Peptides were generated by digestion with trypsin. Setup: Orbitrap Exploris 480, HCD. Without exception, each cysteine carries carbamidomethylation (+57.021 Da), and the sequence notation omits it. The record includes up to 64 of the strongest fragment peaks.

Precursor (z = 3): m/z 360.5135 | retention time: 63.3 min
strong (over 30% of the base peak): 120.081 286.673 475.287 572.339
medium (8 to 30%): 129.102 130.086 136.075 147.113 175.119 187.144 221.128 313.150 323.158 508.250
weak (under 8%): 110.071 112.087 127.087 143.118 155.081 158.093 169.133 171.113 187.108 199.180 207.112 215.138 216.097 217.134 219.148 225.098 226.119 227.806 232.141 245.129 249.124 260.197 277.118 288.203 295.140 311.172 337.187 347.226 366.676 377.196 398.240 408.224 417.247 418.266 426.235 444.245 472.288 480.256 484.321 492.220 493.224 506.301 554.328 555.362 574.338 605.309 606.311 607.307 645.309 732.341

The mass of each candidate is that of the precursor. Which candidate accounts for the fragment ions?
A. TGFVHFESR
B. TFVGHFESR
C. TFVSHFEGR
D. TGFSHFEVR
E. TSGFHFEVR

C, TFVSHFEGR. b and y ion matches: 1 for A, 4 for B, 8 for C, 1 for D and 1 for E.

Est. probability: 99%
Peak identities:
| m/z | ion |
|---|---|
| 175.12 | y1+ |
| 232.14 | y2+ |
| 508.25 | y4+ |
| 645.31 | y5+ |
| 323.16 | y5++ |
| 732.34 | y6+ |
| 366.68 | y6++ |
| 249.12 | b2+ |
| 158.09 | y1-NH3+ |
| 221.13 | a2+ |
| 110.07 | immonium H |
| 112.09 | immonium R-NH3 |
| 120.08 | immonium F |
Probably co-isolated: FPGASLK, charge 2, m/z 360.21; its peaks: y1+ 147.11, b2+ 245.13, y2+ 260.20, y3+ 347.23, y4+ 418.27, y5+ 475.29, y6+ 572.34